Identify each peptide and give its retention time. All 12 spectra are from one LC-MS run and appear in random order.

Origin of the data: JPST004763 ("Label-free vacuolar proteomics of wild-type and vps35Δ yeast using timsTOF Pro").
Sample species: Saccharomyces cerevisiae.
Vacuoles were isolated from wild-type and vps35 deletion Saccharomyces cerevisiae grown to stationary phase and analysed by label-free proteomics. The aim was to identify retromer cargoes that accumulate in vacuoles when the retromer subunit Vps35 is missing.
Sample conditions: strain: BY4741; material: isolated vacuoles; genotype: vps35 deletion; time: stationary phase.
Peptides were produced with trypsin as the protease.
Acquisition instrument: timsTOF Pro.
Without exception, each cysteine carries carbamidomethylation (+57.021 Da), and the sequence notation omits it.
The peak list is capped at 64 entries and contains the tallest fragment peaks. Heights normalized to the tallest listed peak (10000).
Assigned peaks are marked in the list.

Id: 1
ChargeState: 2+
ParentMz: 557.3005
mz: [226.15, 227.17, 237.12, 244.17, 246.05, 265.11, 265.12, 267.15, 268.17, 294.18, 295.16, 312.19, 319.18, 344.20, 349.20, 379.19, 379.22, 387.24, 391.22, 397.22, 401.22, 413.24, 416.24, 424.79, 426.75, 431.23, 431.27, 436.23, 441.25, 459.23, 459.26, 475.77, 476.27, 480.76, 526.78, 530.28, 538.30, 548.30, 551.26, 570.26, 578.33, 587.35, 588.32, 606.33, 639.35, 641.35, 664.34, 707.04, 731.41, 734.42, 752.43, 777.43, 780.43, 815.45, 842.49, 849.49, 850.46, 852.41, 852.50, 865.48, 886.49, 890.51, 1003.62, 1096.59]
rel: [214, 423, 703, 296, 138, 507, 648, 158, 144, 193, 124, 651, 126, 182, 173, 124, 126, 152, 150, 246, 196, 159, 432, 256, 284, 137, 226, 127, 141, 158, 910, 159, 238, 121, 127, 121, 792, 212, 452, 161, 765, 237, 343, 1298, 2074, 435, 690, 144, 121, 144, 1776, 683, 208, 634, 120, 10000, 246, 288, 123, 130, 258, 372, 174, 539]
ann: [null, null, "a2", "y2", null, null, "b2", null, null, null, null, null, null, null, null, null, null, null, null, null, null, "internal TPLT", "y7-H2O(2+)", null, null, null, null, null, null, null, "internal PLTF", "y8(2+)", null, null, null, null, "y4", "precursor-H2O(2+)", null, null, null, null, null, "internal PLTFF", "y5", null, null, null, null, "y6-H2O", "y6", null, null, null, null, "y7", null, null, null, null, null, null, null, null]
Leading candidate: YTPLTFFPK
Certainty: 0.99
RT: 20.7 min

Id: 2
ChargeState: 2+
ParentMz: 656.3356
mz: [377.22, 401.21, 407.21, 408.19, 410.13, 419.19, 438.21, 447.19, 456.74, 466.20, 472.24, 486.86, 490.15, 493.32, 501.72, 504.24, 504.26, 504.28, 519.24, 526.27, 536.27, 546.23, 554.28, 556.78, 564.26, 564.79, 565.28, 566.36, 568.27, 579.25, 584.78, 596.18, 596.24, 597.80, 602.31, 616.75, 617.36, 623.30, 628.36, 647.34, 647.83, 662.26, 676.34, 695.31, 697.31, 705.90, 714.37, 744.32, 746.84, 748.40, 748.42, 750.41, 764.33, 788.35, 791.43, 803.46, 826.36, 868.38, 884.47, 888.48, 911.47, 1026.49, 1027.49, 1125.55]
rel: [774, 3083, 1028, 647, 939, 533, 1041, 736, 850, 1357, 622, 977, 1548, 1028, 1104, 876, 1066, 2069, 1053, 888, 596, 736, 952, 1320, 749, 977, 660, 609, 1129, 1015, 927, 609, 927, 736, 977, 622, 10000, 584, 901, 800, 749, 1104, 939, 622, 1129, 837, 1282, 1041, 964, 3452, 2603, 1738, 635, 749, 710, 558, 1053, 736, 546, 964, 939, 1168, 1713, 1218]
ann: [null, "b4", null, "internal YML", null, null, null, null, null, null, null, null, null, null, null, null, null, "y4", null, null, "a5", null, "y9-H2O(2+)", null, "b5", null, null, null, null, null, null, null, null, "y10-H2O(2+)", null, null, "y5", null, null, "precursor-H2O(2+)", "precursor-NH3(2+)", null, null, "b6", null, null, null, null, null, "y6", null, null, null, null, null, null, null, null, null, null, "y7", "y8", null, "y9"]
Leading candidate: VSVDYMLSELR
Certainty: 0.99
RT: 20.9 min

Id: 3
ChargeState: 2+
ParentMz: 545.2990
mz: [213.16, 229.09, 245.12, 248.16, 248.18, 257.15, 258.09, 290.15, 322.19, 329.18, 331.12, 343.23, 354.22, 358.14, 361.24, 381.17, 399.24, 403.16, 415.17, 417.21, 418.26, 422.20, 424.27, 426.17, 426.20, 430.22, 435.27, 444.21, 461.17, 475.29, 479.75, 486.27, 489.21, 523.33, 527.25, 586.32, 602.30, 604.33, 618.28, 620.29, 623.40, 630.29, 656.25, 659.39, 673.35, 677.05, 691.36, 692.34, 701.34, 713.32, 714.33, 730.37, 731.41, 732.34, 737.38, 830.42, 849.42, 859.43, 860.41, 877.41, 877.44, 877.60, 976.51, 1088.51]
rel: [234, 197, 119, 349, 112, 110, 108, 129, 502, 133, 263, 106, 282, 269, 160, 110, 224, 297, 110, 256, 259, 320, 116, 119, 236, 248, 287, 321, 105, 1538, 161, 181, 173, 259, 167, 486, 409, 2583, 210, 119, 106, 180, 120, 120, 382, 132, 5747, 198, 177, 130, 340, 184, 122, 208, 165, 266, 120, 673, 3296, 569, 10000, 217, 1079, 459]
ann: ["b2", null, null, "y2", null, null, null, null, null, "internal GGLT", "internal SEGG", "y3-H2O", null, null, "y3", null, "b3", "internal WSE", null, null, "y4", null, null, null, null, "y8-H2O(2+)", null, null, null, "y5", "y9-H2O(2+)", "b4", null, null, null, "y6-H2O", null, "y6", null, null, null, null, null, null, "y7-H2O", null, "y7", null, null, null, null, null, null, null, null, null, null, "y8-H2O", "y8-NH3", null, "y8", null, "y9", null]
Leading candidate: LVWSEGGLTK
Certainty: 0.99
RT: 15.6 min

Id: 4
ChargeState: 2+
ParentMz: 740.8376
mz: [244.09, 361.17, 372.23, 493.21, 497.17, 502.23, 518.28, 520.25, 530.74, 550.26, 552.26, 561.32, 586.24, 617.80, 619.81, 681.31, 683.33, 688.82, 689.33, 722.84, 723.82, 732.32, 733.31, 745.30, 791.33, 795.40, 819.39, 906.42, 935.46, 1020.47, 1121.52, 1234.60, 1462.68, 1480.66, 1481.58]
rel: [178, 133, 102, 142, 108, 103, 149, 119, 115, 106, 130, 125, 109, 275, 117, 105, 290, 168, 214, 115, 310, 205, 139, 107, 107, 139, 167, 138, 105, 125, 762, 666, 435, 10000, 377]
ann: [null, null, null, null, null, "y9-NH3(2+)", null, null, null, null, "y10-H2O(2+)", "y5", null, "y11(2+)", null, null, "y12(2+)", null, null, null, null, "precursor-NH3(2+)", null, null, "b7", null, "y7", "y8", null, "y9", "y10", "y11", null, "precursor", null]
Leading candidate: DMLTNSEEGSNKR
Certainty: 0.99
RT: 8.4 min

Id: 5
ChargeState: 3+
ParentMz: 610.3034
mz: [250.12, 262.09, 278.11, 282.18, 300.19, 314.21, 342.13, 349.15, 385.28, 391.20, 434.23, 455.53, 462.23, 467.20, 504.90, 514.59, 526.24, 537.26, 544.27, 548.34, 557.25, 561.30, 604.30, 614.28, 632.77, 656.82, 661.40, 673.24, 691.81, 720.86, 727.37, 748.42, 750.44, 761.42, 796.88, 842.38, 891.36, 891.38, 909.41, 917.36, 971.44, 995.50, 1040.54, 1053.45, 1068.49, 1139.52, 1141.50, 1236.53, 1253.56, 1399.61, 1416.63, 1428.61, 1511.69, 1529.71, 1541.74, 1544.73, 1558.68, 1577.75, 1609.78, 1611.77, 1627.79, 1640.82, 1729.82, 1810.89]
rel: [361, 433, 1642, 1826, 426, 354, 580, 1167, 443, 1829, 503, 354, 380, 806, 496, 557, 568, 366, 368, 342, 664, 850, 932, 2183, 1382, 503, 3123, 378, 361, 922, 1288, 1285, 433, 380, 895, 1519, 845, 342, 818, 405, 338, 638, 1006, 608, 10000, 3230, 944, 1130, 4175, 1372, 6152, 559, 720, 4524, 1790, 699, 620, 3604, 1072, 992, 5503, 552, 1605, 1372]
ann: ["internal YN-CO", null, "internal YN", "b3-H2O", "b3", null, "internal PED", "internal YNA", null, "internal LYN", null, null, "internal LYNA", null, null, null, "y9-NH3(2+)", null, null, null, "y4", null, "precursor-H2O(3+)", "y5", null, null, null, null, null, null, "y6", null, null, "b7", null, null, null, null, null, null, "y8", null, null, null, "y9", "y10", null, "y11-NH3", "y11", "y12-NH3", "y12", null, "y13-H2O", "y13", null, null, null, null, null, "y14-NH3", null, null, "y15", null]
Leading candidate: VTVLYNAPEDIGNHMR
Certainty: 0.99
RT: 15.6 min

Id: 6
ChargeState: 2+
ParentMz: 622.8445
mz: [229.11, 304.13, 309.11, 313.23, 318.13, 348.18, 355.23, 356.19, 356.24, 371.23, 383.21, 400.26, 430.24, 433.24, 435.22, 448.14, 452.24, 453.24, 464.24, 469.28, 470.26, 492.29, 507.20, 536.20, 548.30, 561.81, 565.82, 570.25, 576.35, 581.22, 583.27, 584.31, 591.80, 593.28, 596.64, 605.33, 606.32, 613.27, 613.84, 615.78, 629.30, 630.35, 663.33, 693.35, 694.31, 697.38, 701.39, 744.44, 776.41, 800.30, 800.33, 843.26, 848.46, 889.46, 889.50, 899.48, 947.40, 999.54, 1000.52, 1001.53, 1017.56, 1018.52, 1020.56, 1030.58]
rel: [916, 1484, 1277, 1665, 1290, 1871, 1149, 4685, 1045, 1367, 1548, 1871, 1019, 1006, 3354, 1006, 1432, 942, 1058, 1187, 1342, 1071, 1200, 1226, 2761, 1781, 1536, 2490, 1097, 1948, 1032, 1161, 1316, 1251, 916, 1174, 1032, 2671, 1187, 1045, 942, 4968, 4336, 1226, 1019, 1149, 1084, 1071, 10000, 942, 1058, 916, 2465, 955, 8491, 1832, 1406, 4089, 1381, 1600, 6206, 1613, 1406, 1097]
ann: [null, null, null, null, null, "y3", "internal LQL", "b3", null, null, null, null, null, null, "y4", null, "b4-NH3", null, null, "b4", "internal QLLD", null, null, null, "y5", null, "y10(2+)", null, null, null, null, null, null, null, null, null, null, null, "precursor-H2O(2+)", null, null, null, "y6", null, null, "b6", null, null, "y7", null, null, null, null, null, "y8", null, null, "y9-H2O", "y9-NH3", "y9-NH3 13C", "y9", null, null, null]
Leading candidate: NLQLLDLSSNK
Certainty: 0.99
RT: 18.8 min

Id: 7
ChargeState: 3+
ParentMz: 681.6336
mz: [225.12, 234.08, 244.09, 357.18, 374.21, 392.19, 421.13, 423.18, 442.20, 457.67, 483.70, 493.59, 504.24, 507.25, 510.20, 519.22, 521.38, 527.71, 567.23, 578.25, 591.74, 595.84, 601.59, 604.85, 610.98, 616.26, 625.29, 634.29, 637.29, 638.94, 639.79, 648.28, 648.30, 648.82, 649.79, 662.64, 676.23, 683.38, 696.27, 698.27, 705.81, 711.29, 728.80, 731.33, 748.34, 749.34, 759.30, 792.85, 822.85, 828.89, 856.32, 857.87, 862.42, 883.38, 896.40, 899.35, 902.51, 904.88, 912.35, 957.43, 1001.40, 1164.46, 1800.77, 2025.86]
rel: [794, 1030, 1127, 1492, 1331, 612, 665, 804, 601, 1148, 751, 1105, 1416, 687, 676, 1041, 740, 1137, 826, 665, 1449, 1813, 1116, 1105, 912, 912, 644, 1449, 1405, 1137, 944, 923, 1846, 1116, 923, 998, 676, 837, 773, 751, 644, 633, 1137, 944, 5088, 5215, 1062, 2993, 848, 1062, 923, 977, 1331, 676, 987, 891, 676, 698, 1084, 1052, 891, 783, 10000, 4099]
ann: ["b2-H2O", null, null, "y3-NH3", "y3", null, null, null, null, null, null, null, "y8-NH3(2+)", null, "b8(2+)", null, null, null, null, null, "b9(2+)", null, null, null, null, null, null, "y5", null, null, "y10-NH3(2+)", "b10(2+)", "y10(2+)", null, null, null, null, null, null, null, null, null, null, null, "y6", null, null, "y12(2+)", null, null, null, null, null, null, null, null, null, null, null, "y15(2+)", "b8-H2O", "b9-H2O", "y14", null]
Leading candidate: ELSEECRDYINEMQAR
Certainty: 0.99
RT: 13.3 min

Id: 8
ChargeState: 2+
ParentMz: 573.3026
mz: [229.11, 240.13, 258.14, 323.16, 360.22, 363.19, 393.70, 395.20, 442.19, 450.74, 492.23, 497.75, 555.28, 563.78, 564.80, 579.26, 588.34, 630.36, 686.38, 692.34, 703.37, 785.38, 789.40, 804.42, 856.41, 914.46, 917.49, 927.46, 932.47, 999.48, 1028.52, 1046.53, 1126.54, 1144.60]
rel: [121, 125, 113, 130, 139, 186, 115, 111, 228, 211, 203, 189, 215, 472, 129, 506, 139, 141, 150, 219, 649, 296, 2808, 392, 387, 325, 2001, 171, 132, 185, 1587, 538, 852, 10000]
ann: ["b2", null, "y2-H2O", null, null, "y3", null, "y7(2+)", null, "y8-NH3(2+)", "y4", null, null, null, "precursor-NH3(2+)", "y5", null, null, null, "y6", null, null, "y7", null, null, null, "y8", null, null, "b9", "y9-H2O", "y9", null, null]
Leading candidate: VEKPISESEK
Certainty: 0.99
Probably mixed in: DPQTDADRVK (2+, m/z 572.78): y5 588.34, y6 703.37, y7 804.42, y8 932.47
RT: 6.7 min

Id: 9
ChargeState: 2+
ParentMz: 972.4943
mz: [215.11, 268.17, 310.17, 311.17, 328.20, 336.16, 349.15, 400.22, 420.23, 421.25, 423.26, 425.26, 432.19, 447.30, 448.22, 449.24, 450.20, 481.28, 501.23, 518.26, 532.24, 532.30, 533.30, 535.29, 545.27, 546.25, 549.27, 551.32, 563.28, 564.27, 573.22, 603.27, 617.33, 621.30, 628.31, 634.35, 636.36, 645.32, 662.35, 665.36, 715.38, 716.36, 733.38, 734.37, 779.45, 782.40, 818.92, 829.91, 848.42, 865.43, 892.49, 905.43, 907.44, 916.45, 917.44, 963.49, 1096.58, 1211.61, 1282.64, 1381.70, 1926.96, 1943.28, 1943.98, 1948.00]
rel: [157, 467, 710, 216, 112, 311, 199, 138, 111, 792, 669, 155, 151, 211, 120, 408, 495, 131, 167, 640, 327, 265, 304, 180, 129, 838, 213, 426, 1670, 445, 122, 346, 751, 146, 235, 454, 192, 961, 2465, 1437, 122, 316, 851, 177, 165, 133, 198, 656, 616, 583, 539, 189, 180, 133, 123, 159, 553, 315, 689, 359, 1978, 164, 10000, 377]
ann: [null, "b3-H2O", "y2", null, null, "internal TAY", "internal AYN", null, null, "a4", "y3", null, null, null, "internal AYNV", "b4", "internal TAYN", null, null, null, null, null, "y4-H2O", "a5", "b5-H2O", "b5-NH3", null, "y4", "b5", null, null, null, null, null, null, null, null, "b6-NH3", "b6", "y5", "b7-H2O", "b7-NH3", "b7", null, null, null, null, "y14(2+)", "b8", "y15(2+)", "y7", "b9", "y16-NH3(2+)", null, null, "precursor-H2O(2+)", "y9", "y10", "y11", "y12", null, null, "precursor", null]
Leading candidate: ITAYNVADGFNLNQLYK
Certainty: 0.99
RT: 21.6 min

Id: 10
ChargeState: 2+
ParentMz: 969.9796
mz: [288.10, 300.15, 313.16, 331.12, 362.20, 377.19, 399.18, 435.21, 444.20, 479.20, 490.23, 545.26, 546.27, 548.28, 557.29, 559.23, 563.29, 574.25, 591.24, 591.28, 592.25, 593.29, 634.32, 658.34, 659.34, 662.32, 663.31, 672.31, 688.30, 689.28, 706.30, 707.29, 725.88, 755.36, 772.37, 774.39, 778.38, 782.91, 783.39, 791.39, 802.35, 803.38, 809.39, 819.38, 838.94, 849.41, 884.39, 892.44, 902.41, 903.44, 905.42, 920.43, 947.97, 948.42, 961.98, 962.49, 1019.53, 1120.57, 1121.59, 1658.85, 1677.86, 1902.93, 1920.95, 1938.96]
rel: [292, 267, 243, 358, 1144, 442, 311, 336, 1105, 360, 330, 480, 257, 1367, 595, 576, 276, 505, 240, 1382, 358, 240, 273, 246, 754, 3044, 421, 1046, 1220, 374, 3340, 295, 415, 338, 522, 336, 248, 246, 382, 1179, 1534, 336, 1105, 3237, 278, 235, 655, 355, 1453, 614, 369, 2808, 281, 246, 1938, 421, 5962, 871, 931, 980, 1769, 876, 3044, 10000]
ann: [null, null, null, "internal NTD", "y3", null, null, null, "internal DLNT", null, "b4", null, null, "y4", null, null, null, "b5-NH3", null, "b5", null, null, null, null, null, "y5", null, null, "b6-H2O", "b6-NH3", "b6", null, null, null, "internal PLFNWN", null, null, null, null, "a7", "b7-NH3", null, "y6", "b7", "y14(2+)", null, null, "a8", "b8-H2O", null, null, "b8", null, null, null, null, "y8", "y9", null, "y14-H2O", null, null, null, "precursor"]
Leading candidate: FDLNTDLTPLFNWNTK
Certainty: 0.99
RT: 26.1 min

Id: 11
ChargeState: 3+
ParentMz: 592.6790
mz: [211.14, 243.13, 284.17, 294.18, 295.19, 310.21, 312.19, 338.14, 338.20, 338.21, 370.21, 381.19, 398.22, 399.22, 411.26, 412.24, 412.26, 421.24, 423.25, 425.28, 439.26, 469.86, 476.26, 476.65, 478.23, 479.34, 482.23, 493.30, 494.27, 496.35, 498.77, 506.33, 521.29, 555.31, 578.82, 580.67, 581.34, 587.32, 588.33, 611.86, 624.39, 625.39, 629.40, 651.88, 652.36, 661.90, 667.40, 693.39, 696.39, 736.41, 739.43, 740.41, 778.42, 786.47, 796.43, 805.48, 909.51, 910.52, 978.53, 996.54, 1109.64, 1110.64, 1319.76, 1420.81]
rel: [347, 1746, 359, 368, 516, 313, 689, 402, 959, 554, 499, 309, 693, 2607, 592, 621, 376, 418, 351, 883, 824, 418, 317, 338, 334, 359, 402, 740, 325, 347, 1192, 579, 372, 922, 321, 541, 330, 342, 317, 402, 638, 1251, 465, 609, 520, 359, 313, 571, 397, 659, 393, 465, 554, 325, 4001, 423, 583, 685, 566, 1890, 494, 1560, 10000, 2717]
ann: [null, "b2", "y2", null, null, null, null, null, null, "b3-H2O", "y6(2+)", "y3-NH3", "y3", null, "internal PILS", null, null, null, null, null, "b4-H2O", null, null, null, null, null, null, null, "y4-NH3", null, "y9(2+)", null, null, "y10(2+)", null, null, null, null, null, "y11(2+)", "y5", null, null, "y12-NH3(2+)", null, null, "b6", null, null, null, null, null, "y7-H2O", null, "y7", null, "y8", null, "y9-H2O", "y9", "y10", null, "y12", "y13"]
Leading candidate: EILTPILSLGDIINHK
Certainty: 0.99
RT: 26.0 min

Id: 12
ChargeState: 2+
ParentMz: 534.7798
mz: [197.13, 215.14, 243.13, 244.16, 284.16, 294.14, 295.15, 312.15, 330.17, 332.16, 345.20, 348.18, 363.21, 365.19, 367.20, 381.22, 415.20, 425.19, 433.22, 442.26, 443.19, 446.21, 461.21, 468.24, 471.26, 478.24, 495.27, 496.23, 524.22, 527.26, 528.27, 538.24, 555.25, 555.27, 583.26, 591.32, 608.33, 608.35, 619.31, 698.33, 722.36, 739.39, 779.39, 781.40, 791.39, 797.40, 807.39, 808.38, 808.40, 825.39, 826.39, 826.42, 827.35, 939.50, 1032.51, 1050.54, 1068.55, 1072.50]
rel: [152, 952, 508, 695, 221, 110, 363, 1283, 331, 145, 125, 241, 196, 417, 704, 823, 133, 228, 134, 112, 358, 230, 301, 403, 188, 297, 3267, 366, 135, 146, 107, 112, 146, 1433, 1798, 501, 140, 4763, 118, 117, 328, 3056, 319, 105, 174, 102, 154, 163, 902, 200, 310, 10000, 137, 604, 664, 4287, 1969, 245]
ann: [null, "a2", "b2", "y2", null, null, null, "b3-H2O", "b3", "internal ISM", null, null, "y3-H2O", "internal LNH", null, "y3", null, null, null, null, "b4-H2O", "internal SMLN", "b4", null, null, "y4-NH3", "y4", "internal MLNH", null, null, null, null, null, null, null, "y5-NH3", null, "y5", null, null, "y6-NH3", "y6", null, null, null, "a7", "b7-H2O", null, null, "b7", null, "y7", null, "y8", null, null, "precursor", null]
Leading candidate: EISMLNHPK
Certainty: 0.99
RT: 10.5 min